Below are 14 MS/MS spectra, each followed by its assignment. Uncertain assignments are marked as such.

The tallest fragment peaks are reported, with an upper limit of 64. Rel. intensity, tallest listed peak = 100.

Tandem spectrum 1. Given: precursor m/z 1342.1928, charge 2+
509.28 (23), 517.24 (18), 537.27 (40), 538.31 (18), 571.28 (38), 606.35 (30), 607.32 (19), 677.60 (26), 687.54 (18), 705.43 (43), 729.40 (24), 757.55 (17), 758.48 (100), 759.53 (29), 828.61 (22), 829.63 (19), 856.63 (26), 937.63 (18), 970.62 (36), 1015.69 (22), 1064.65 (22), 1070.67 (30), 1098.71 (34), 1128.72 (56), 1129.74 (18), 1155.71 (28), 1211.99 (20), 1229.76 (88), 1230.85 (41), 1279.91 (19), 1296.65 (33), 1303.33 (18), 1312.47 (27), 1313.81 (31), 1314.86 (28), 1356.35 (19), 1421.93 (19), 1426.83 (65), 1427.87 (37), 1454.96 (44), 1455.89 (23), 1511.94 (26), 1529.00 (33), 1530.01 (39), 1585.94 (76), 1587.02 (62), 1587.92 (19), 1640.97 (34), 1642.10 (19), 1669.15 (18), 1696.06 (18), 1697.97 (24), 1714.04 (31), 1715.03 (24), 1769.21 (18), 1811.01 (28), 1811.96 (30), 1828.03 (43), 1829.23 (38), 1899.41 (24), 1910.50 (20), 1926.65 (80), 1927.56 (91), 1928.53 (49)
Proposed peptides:
1. [Carbamidomethyl]-RVEESVVNQGWITLQEAGINLDR | 40%
2. RVE[Carbamidomethyl]ESVVNQGWITLQEAGINLDR | 15%
3. RVEE[Carbamidomethyl]SVVNQGWITLQEAGINLDR | 15%
Localization is not certain.
Explained peaks for the leading candidate: y4 at 517.24, b4 at 571.28, y6 at 687.54, a6 at 729.40, b6 at 757.55, y7 at 758.48, y7 13C at 759.53, a7 at 828.61, b7 at 856.63, b8 at 970.62, y9 at 1015.69, a9 at 1070.67, b9 at 1098.71, y10 at 1128.72, y10 13C at 1129.74, b10 at 1155.71, y11 at 1229.76, y11 13C at 1230.85, b12 at 1454.96, b12 13C at 1455.89, y13-17 at 1511.94, y13 at 1529.00, y13 13C at 1530.01, y14 at 1585.94, y14 13C at 1587.02, y15-18 at 1696.06, y15 at 1714.04, y15 13C at 1715.03, y16-17 at 1811.01, y16-17 13C at 1811.96, y16 at 1828.03, y16 13C at 1829.23

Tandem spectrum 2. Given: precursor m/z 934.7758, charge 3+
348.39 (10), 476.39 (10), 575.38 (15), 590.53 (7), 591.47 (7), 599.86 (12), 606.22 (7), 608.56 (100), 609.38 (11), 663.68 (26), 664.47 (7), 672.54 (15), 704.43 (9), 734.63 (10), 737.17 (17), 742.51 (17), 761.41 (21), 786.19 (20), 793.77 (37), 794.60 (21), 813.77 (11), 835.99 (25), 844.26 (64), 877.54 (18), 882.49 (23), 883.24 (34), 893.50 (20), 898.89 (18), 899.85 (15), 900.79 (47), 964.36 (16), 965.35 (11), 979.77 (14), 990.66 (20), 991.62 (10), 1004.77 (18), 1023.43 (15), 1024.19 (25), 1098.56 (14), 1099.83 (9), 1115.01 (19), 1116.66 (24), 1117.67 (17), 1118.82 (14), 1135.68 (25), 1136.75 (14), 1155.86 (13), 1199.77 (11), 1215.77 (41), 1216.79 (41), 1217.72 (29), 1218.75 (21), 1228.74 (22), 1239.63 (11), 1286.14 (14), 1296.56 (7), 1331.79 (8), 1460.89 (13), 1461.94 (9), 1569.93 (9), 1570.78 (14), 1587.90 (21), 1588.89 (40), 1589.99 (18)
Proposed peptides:
1. VLNSQSESSALTNQQPQNN[Deamidated]GEVQNSK | 60%
2. VLNSQSESSALTNQQPQN[Deamidated]NGEVQNSK | 35%
Localization is not certain.
Explained peaks for the leading candidate: y3 at 348.39, y4 at 476.39, y5 at 575.38, y11^2 at 608.56, y12^2 at 672.54, y6 at 704.43, y7 at 761.41, y14^2 at 793.77, y15^2 at 844.26, y16^2 at 900.79, b18^2 at 964.36, y18^2 at 979.77, y9 at 990.66, y9 13C at 991.62, y19^2 at 1023.43, b11-18 at 1098.56, b11 at 1116.66, b11 13C at 1117.67, b12-18 at 1199.77, y11 at 1215.77, b13 at 1331.79, b15 at 1587.90

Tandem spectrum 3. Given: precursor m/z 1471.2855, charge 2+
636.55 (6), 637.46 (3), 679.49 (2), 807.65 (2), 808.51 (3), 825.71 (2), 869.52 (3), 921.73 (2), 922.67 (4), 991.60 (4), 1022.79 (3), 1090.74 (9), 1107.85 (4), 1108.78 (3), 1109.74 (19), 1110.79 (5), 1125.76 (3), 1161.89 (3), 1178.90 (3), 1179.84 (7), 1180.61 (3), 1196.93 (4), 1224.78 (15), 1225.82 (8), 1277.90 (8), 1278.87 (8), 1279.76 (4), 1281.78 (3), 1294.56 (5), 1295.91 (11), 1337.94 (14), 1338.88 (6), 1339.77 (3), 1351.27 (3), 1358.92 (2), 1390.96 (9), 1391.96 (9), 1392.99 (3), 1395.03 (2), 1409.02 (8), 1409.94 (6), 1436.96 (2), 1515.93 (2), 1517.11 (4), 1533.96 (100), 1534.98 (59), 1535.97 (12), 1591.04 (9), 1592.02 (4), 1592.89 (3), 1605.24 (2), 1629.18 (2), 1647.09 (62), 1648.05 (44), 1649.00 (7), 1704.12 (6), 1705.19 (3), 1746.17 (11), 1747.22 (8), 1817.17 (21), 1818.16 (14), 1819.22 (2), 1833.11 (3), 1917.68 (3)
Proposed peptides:
1. QILGQLD[Carbamidomethyl]GGSVAVLPVIDSTNQYLLDR | 55%
2. [Carbamidomethyl]-QILGQLDGGSVAVLPVIDSTNQYLLDR | 15%
Localization is not certain.
Explained peaks for the leading candidate: b6-17 at 636.55, b6-17 13C at 637.46, y5 at 679.49, b7-17 at 808.51, b7 at 825.71, b9-17 at 922.67, y8 at 1022.79, b11-18 at 1107.85, y9 at 1109.74, y9 13C at 1110.79, b11 at 1125.76, b12-18 at 1178.90, b12-17 at 1179.84, b12 at 1196.93, y10 at 1224.78, y10 13C at 1225.82, b13-18 at 1277.90, y24^2 at 1294.56, b13 at 1295.91, y11 at 1337.94, y11 13C at 1338.88, b14-18 at 1390.96, b14 at 1409.02, b14 13C at 1409.94, y12 at 1436.96, y13-18 at 1515.93, y13 at 1533.96, y13 13C at 1534.98, b16 at 1605.24, y14-18 at 1629.18, y14 at 1647.09, y14 13C at 1648.05, y15 at 1746.17, y15 13C at 1747.22, y16 at 1817.17, y16 13C at 1818.16, b18 at 1833.11

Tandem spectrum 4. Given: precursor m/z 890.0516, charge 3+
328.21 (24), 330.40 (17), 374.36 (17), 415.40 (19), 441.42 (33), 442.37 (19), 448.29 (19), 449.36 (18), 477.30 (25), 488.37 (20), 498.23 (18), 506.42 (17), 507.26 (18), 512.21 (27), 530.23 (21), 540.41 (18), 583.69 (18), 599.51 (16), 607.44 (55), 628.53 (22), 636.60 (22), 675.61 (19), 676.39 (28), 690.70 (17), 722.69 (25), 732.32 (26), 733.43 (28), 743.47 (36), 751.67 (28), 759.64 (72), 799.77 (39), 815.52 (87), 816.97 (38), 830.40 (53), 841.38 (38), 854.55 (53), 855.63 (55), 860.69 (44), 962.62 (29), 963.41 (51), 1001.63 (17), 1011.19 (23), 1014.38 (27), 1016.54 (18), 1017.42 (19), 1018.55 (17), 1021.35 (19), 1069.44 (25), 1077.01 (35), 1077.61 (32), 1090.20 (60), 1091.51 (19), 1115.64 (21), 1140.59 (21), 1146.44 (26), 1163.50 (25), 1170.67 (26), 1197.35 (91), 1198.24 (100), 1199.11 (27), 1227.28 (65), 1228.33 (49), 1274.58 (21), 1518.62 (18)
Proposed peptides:
1. NTGGWNDYKNN[Deamidated]NSSNWGGGRPDEK | 30%
2. NTGGWNDYKNNN[Deamidated]SSNWGGGRPDEK | 25%
3. NTGGWNDYKN[Deamidated]NNSSNWGGGRPDEK | 20%
4. NTGGWNDYKNNNSSN[Deamidated]WGGGRPDEK | 15%
Localization is not certain.
Explained peaks for the leading candidate: y4 at 488.37, b5-18 at 498.23, y14^3 at 507.26, b12^2 at 690.70, y14^2 at 759.64, y21^3 at 799.77, y8 at 815.52, y15^2 at 816.97, b23^3 at 841.38, y17^2 at 962.62, y9 at 1001.63, y19^2 at 1077.01, y10 at 1115.64, b22^2 at 1197.35, y21^2 at 1198.24, y22^2 at 1227.28, y14 at 1518.62

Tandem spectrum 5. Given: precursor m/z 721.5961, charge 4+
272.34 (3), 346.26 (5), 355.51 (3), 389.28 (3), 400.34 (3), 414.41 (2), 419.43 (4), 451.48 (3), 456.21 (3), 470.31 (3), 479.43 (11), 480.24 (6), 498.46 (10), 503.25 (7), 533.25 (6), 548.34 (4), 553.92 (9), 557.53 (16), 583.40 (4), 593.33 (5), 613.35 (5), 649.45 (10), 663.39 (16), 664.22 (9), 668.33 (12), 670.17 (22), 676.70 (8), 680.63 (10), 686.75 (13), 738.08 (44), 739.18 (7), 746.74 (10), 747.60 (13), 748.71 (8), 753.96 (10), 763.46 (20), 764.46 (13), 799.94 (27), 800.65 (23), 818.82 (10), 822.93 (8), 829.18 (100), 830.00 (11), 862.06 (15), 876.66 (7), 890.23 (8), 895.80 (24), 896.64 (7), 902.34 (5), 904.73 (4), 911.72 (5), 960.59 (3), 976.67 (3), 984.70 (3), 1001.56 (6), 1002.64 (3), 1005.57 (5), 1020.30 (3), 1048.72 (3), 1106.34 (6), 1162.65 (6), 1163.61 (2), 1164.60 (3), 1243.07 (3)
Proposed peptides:
1. QATVSWDSGGSD[Carbamidomethyl]EAPPKPSRPGYPSPR | 40%
2. QATVSWDSGGSDE[Carbamidomethyl]APPKPSRPGYPSPR | 15%
3. QATVSWD[Carbamidomethyl]SGGSDEAPPKPSRPGYPSPR | 15%
Localization is not certain.
Explained peaks for the leading candidate: y2 at 272.34, b4 at 400.34, y4 at 456.21, b5-17 at 470.31, y13^3 at 479.43, y10^2 at 557.53, y21^3 at 738.08, y14^2 at 753.96, y22^3 at 799.94, y15^2 at 818.82, y23^3 at 829.18, y24^3 at 862.06, y16^2 at 904.73, y18^2 at 976.67, y20^2 at 1048.72

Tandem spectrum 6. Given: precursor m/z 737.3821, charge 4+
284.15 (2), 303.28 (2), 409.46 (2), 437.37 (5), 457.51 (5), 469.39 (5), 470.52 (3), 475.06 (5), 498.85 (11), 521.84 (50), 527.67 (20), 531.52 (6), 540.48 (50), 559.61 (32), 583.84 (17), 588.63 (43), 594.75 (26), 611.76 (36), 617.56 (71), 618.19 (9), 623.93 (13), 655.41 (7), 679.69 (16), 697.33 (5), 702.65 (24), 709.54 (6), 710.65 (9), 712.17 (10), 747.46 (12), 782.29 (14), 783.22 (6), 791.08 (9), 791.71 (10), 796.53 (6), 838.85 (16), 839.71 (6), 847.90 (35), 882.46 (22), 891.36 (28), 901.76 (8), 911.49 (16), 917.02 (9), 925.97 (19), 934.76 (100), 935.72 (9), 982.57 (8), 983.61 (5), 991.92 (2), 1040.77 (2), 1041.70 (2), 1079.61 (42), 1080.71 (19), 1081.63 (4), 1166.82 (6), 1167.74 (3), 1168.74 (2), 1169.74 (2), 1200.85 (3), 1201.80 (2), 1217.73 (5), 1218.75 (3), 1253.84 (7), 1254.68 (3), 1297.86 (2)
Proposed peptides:
1. KPPRPGAPGH[Carbamidomethyl]LGSLASLSSPADSYNEGVK | 30%
2. [Carbamidomethyl]-KPPRPGAPGHLGSLASLSSPADSYNEGVK | 30%
3. K[Carbamidomethyl]PPRPGAPGHLGSLASLSSPADSYNEGVK | 10%
Localization is not certain.
Explained peaks for the leading candidate: y3 at 303.28, b15^3 at 498.85, b16^3 at 527.67, y10^2 at 540.48, b12^2 at 611.76, b13^2 at 655.41, b21^3 at 679.69, y20^3 at 697.33, y6 at 709.54, b14^2 at 712.17, b15^2 at 747.46, b16-18^2 or b16-17^2 at 782.29, b16^2 at 791.08, y7 at 796.53, b17^2 at 847.90, y18^2 or b18^2 at 891.36, y8 at 911.49, b19-17^2 or b19-18^2 at 925.97, b19^2 at 934.76, y9 at 982.57, y9 13C at 983.61, y10 at 1079.61, y10 13C at 1080.71

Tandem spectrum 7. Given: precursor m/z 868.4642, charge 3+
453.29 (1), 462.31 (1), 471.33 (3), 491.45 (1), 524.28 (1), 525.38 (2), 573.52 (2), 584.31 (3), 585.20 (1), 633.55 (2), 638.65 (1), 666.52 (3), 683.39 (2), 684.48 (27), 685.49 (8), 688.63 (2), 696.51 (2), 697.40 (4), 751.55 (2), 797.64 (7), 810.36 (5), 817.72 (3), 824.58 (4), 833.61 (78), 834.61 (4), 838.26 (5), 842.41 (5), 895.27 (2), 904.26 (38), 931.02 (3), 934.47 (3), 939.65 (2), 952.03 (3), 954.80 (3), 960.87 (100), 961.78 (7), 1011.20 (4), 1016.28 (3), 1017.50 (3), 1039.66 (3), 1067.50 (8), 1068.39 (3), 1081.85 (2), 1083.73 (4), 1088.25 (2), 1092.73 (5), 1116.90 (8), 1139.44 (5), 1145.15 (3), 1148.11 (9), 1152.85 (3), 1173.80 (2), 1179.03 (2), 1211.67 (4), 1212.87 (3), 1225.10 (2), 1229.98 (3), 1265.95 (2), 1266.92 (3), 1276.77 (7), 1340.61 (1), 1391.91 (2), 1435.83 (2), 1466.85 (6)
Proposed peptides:
1. [Acetyl]-DTIVLLC[Carbamidomethyl]KPEPELNAAIPSANPAK | 35%
Explained peaks: b4 at 471.33, b5 at 584.31, b5 13C at 585.20, y7 at 684.48, y7 13C at 685.49, b6 at 697.40, y8 at 797.64, b16^2 at 904.26, y10 at 939.65, b17^2 at 960.87, b20^2 at 1088.25, y21^2 at 1116.90, b21^2 at 1145.15, b10 at 1211.67

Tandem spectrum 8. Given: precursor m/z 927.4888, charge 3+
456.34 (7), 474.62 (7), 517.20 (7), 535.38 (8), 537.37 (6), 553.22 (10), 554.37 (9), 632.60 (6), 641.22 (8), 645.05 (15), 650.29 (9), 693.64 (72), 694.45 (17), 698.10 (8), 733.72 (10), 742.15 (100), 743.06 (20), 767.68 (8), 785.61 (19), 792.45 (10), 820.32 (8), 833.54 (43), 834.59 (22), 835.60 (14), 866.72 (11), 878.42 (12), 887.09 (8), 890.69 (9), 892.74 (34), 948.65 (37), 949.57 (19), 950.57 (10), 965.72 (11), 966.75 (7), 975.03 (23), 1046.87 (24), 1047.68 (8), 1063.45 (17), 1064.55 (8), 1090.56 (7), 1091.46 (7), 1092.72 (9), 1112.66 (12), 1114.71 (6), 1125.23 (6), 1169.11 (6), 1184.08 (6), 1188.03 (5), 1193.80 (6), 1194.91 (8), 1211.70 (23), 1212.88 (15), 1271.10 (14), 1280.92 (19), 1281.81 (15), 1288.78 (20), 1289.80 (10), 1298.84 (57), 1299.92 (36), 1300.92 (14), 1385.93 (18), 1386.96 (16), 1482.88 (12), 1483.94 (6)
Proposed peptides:
1. QVAVRPQSVFVSPPPKDN[Deamidated]NLSC[Carbamidomethyl]ALR | 75%
2. QVAVRPQSVFVSPPPKDNN[Deamidated]LSC[Carbamidomethyl]ALR | 10%
Localization is not certain.
Explained peaks for the leading candidate: b5-17 at 537.37, y11^2 at 645.05, b12^2 or b18^3 at 650.29, y12^2 at 693.64, y13^2 at 742.15, y14^2 at 785.61, y7 at 833.54, y7 13C at 834.59, b8 at 866.72, y8 at 948.65, y8 13C at 949.57, b9 at 965.72, b9 13C at 966.75, y9 at 1063.45, y9 13C at 1064.55, b10 at 1112.66, b11-18 at 1193.80, b11-17 at 1194.91, b11 or b22^2 at 1211.70, y11 at 1288.78, y11 13C at 1289.80, b12 at 1298.84, b12 13C at 1299.92, y12 at 1385.93, y12 13C at 1386.96, y13 at 1482.88, y13 13C at 1483.94

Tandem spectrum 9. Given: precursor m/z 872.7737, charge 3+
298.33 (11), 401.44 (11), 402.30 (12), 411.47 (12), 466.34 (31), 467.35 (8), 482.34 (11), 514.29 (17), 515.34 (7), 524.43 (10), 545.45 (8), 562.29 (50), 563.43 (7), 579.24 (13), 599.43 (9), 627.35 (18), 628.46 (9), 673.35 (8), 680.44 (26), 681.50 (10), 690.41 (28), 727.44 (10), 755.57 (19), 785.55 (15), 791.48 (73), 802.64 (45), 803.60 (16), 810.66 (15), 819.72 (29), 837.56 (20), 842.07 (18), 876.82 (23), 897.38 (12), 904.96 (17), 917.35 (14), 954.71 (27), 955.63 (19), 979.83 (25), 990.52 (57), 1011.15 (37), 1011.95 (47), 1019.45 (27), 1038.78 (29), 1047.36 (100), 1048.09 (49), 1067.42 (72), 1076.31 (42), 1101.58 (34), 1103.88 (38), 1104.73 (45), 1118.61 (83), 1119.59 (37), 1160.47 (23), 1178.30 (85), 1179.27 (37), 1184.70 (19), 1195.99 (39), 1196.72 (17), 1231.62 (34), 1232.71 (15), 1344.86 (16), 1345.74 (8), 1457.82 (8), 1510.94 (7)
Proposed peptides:
1. LIALLANGEFH[Carbamidomethyl]SGEQLGETLGM[Oxidation]SR | 30%
2. LIALLANGE[Carbamidomethyl]FHSGEQLGETLGM[Oxidation]SR | 20%
3. LIALLANGEFHSGE[Carbamidomethyl]QLGETLGM[Oxidation]SR | 20%
Localization is not certain.
Explained peaks for the leading candidate: b3 or b6^2 at 298.33, b4 at 411.47, y4 at 466.34, y4 13C at 467.35, b5 at 524.43, y10-18^2 at 545.45, y5 at 579.24, y6 at 680.44, y6 13C at 681.50, b14^2 at 755.57, b15-18^2 at 810.66, b15^2 at 819.72, b17^2 at 904.96, y17^2 at 954.71, y18^2 at 1011.95, b19^2 at 1019.45, y19^2 at 1047.36, b20^2 at 1076.31, y20^2 at 1103.88, b21^2 at 1104.73, y21^2 at 1160.47, b22^2 at 1178.30, y22^2 at 1195.99

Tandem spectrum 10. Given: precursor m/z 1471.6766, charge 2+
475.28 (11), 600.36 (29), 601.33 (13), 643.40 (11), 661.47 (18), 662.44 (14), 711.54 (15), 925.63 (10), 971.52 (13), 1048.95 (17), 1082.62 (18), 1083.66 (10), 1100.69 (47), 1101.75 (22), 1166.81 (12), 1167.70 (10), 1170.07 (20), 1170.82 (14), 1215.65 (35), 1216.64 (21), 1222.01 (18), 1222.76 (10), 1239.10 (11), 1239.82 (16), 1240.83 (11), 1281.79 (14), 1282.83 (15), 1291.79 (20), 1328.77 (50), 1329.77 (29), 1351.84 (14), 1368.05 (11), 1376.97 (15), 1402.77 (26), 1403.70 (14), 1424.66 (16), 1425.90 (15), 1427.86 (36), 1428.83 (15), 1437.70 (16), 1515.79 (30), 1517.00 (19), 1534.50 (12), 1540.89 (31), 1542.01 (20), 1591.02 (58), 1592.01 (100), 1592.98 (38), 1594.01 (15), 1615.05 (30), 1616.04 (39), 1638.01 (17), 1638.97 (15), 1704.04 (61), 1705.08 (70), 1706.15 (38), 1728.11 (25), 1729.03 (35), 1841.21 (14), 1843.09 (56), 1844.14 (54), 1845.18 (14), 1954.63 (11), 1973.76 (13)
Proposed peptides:
1. [Formyl]-FGELEGWAPSHYLVLDENEQPDPSGK | 70%
Explained peaks: b4 at 475.28, y6 at 600.36, y6 13C at 601.33, b6-18 at 643.40, b6 at 661.47, y7-17 at 711.54, y9 at 971.52, y19^2 at 1048.95, y10-18 at 1082.62, y10 at 1100.69, y10 13C at 1101.75, y11 at 1215.65, y11 13C at 1216.64, b11 at 1239.82, b11 13C at 1240.83, y12 at 1328.77, y12 13C at 1329.77, b12 at 1402.77, b12 13C at 1403.70, y13 at 1427.86, y13 13C at 1428.83, b13 at 1515.79, y14 at 1540.89, y14 13C at 1542.01, b14 at 1615.05, y15 at 1704.04, y15 13C at 1705.08, b15 at 1728.11, b16 at 1843.09, b16 13C at 1844.14

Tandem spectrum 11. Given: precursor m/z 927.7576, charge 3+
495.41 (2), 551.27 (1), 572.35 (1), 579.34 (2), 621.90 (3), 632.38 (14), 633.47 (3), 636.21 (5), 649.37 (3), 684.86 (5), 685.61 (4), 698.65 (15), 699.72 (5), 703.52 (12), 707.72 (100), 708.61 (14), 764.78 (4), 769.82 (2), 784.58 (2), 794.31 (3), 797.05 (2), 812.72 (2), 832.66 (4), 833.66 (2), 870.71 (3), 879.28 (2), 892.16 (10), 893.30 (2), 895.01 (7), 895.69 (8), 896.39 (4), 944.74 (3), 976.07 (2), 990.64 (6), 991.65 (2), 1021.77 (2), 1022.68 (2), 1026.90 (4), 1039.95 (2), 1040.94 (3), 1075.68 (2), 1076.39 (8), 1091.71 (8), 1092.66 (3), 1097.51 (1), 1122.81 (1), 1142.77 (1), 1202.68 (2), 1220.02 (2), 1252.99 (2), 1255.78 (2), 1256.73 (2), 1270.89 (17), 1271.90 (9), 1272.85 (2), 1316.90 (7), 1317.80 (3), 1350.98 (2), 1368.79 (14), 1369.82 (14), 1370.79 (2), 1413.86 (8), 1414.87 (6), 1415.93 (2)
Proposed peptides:
1. GGLKGSKSEDS[Phospho]ELPPQTASEAPSEGSR | 45%
2. GGLKGSKS[Phospho]EDSELPPQTASEAPSEGSR | 25%
3. GGLKGS[Phospho]KSEDSELPPQTASEAPSEGSR | 15%
Localization is not certain.
Explained peaks for the leading candidate: y6 at 632.38, y6 13C at 633.47, b13-98^2 at 636.21, y14-18^2 or b8-17 at 698.65, y7 at 703.52, y14^2 at 707.72, b16-98^2 at 797.05, y8 at 832.66, y8 13C at 833.66, y10 at 990.64, b21-98^2 at 1026.90, y11 at 1091.71, b13-98 at 1270.89, b13-98 13C at 1271.90, y13 at 1316.90, y13 13C at 1317.80, b13 at 1368.79, b13 13C at 1369.82, y14 at 1413.86, y14 13C at 1414.87

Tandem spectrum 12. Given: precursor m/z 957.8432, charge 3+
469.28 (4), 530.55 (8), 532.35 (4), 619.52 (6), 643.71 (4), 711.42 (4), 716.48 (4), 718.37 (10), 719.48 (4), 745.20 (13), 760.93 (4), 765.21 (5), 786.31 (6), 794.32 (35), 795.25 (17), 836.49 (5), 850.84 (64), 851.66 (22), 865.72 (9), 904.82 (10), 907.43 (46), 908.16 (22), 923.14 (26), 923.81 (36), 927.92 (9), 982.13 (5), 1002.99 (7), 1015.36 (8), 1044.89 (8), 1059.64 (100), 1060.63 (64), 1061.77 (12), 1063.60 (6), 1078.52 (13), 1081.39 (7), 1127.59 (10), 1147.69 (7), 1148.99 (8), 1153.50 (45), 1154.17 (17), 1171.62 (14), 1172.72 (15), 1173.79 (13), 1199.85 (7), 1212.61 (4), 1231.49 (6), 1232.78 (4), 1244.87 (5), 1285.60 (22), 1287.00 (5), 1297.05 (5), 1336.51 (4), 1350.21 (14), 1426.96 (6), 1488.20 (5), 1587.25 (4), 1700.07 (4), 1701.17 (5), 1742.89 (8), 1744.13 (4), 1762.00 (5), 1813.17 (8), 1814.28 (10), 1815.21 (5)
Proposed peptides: not identified

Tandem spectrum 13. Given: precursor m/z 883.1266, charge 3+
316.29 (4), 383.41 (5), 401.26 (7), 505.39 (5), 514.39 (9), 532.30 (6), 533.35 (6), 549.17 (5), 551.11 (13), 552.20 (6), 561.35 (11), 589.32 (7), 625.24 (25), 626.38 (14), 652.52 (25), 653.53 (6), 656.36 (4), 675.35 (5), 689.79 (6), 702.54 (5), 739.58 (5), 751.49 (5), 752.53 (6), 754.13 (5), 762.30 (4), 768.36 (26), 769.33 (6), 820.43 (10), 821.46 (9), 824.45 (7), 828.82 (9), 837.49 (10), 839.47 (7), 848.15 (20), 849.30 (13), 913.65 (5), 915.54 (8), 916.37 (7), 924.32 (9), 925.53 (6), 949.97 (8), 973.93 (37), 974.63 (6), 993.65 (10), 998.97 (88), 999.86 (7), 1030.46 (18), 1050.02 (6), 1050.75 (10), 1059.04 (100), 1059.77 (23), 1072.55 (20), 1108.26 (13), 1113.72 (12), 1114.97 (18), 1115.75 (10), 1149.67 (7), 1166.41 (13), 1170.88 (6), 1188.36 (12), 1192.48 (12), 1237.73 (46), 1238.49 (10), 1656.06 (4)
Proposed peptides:
1. [Formyl]-STTTIGLVQALGAHLYQNVFAC[Carbamidomethyl]VR | 25%
2. S[Formyl]TTTIGLVQALGAHLYQNVFAC[Carbamidomethyl]VR | 20%
3. STTT[Formyl]IGLVQALGAHLYQNVFAC[Carbamidomethyl]VR | 15%
4. ST[Formyl]TTIGLVQALGAHLYQNVFAC[Carbamidomethyl]VR | 15%
Localization is not certain.
Explained peaks for the leading candidate: y4 at 505.39, b5-18 at 514.39, b5 at 532.30, a6 at 561.35, b6 at 589.32, y5 at 652.52, y5 13C at 653.53, b14^2 at 689.79, b7 at 702.54, y12^2 at 739.58, y6 at 751.49, y13^2 at 768.36, y14^2 at 824.45, y16^2 at 924.32, y17^2 at 973.93, y8 at 993.65, b19^2 at 998.97, y18^2 at 1030.46, y19^2 at 1059.04, b20^2 at 1072.55, b11 at 1113.72, y20^2 at 1114.97, b12 at 1170.88

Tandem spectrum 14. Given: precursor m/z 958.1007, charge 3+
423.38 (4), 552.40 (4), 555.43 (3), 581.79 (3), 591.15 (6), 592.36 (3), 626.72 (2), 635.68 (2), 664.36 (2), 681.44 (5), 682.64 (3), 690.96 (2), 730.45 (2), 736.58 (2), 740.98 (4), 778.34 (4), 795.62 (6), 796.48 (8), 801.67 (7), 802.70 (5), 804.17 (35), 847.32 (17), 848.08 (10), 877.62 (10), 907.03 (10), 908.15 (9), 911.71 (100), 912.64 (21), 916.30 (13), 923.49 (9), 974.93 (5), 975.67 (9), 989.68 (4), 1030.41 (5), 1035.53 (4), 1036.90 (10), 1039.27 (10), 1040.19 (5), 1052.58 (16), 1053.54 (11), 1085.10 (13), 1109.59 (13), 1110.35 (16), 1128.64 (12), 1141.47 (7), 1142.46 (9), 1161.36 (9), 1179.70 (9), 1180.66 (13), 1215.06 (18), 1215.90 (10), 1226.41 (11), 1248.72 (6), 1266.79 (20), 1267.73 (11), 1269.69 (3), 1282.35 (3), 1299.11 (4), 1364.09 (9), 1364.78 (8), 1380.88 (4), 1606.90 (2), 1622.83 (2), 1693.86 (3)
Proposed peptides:
1. [Acetyl]-SFGTRPLSSGFSPEEAQQQDEEFEK | 75%
Explained peaks: y3 at 423.38, y4 at 552.40, y5-17 at 664.36, y5 at 681.44, y11^2 at 690.96, y6-18 at 778.34, y6 at 796.48, b7 at 801.67, y13^2 at 804.17, b18^2 at 974.93, b9 at 975.67, y8-17 at 1035.53, y18^2 at 1036.90, b19^2 at 1039.27, y8 at 1052.58, y8 13C at 1053.54, b21^2 at 1161.36, b11 at 1179.70, y9 at 1180.66, b12-18 at 1248.72, b12 at 1266.79, b12 13C at 1267.73, y11 at 1380.88, y13 at 1606.90, y14 at 1693.86

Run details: Organism of origin: Homo sapiens. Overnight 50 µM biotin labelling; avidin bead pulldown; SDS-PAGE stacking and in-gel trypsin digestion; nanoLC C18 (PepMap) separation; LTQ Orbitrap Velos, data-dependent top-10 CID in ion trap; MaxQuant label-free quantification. Protein digestion was performed with trypsin. Note that the instrument was LTQ Orbitrap Velos. Fragment m/z values are accurate only to about 0.5.